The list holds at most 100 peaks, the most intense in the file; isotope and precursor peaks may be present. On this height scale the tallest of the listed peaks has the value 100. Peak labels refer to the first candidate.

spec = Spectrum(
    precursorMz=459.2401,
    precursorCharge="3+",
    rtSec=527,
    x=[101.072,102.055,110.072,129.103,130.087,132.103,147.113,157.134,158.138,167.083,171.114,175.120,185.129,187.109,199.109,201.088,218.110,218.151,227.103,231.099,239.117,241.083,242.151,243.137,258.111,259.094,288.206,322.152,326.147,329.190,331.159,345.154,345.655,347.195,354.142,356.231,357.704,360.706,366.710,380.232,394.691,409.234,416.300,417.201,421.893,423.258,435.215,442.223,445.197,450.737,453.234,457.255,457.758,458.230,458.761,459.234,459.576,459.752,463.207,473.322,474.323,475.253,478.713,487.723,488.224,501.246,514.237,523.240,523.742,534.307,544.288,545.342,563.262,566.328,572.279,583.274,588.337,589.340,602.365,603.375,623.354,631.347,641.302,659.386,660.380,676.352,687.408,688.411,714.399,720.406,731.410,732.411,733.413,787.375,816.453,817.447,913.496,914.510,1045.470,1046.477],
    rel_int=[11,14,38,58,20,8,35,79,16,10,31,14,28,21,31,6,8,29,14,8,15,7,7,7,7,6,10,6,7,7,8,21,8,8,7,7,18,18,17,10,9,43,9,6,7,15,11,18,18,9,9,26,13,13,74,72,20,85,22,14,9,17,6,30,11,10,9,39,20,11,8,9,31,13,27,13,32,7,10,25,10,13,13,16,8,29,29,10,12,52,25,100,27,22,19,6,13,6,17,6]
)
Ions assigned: 147.113 y1 | 218.151 y2 | 588.337 y6 | 687.408 y7 | 816.453 y8 | 913.496 y9 | 457.255 y9++ | 239.117 b2 | 326.147 b3 | 463.207 b4 | 345.154 b6++ | 394.691 b7++ | 487.723 b9++ | 1045.470 b10 | 523.240 b10++ | 129.103 y1-H2O | 130.087 y1-NH3 | 445.197 b4-H2O | 478.713 b9-H2O++ | 514.237 b10-H2O++ | 435.215 a4 | 453.234 prec-H2O+++ | 258.111 int(GEA) | 322.152 int(SHP) | 583.274 int(PEVGEA) | 102.055 imm(E) | 110.072 imm(H) | 345.655 b6++ isotope | 457.758 y9++ isotope | 488.224 b9++ isotope | 523.742 b10++ isotope | 589.340 y6 isotope | 688.411 y7 isotope | 1046.477 b10 isotope
Hits: {"HTSHPEVGEAIAK": 0.99}
Modifications: none; Formula: C59H94N18O20; Monoisotopic mass: 1374.6892 Da; Error: +6.7 ppm; Matched intensity: 32%; Cleavages seen: 10 of 12; Measured neutral mass: 1374.698 Da; Peptide ends: one end was not made by the enzyme; Stretches of unproven order: H1-T2, G8-E9

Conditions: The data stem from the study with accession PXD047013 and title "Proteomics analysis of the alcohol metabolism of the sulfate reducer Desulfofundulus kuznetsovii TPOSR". Sample organism: Desulfofundulus sp. TPOSR. Sample conditions: strain: TPOSR (DSM 110707); genome: GCF_011393055.1; material: cells; time: mid-exponential phase. Proteins were cut into peptides with trypsin. Mass spectrometer: Orbitrap Exploris 480. Fragmentation method: HCD.